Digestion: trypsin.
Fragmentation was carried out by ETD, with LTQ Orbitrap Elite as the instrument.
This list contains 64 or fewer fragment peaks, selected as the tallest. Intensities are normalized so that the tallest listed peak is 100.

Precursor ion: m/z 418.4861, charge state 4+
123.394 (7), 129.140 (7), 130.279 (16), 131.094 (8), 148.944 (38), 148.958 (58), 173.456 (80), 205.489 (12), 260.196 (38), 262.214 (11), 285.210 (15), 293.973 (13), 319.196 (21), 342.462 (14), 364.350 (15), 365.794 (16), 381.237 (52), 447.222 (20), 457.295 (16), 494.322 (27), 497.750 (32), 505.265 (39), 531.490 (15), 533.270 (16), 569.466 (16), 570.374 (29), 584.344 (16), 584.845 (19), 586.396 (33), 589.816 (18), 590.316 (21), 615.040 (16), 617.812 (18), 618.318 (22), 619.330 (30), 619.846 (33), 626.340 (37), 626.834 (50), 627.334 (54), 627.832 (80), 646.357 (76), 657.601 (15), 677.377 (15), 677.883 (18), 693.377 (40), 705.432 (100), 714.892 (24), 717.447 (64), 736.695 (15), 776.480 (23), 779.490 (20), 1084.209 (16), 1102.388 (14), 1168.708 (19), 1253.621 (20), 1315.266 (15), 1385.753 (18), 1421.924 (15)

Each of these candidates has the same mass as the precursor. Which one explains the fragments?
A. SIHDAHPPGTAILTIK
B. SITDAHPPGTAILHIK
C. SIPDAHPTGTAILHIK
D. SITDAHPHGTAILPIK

SITDAHPPGTAILHIK, listed as B. Totals of matched c and z ions: 2 for A, 14 for B, 10 for C and 6 for D.

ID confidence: 99%
Peak assignments: 131.094 (z1), 260.196 (y2), 319.196 (c3), 381.237 (z3), 447.222 (c9 2+), 494.322 (z4), 497.750 (c10 2+), 505.265 (c5), 533.270 (c11 2+), 584.344 (z11 2+), 584.845 (z11 2+ iso1), 589.816 (c12 2+), 590.316 (c12 2+ iso1), 646.357 (c13 2+), 677.377 (z13 2+), 677.883 (z13 2+ iso1), 714.892 (c14 2+), 779.490 (z7)